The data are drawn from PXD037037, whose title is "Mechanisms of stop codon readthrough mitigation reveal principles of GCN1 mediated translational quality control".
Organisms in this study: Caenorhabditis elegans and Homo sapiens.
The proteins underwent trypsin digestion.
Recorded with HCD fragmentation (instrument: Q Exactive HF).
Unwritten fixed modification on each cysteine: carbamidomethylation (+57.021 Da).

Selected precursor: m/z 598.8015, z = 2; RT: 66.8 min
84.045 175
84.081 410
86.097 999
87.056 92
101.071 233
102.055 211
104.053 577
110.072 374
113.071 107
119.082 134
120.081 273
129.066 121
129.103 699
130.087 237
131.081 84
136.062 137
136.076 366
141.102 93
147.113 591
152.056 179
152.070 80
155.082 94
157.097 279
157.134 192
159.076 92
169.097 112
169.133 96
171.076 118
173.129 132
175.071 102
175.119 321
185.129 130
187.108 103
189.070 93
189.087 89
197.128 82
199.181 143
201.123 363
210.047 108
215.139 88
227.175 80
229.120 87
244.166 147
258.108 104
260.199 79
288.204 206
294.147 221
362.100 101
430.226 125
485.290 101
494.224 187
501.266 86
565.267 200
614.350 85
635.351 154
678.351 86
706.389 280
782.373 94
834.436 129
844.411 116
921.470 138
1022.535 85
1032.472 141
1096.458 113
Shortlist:
#1 SSTSQAFAEIR (0.99)
Mods: none
Molecular formula: C50H81N15O19
Monoisotopic mass: 1195.5833 Da
Backbone bonds with an ion: 7 of 10
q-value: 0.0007
Protein match: Prominin-like protein (CELE_M28.9, Q21571)
Order not shown by the fragments: F7-E9
Peak assignments: 84.045: Imm-E-H2O; 86.097: Imm-L/I; 101.071: Imm-Q; 102.055: Imm-E; 120.081: Imm-F; 175.071: b2; 175.119: y1; 258.108: b3-H2O; 288.204: y2; 635.351: y5; 706.389: y6; 834.436: y7; 921.470: y8; 1022.535: y9